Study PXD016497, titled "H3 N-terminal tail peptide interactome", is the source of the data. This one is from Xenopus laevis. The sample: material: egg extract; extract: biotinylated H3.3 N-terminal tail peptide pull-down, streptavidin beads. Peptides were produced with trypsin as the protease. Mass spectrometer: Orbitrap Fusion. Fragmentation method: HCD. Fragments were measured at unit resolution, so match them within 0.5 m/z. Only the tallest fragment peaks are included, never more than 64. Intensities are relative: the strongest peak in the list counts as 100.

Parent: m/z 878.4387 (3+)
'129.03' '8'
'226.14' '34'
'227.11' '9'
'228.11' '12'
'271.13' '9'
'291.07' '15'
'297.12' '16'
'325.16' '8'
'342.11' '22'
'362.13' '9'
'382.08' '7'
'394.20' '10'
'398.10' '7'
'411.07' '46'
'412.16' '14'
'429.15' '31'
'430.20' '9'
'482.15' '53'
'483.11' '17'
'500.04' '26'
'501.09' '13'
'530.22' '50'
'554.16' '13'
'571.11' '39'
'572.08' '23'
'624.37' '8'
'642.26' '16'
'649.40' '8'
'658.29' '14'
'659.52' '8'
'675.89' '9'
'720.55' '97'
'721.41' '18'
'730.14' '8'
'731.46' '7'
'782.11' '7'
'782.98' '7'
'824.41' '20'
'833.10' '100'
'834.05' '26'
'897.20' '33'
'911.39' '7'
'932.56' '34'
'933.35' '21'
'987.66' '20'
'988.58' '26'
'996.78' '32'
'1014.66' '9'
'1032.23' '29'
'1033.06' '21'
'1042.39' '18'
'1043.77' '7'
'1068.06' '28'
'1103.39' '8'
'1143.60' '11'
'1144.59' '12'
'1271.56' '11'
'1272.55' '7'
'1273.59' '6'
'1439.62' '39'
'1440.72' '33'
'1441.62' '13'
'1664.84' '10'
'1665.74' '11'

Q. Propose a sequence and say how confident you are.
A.
- [+42.0106]-ANNSAAAQAGAPQPAQTGGGVNKPAASGK (near certain)

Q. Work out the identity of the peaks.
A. 291.07 y3; 362.13 y4; 530.22 y6; 658.29 y7; 1042.39 y12; 1143.60 y13; 1271.56 y14; 1439.62 y16; 720.55 y16^2+; 1664.84 y18; 833.10 y18^2+; 897.20 y20^2+; 932.56 y21^2+; 996.78 y22^2+; 1032.23 y23^2+; 1103.39 y25^2+; 228.11 b2; 342.11 b3; 429.15 b4; 500.04 b5; 571.11 b6; 642.26 b7; 988.58 b22^2+; 129.03 y1-H2O; 911.39 y10-NH3; 411.07 b4-H2O; 482.15 b5-H2O; 554.16 b6-NH3; 412.16 b4-H2O M+1; 430.20 b4 M+1; 1272.55 y14 M+1; 1440.72 y16 M+1; 1665.74 y18 M+1

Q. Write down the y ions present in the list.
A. y3, y4, y6, y7, y12, y13, y14, y16, y18, y20, y21, y22, y23 and y25.

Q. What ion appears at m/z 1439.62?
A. Assignment for m/z 1439.62: y16, i.e. the last 16 residues (PAQTGGGVNKPAASGK), charge 1+.

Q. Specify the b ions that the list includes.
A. b2, b3, b4, b5, b6, b7 and b22.

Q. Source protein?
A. Pre-mRNA-splicing factor 38B isoform X1 (prpf38b.L, A0A1L8GNB4), residues 2 to 30.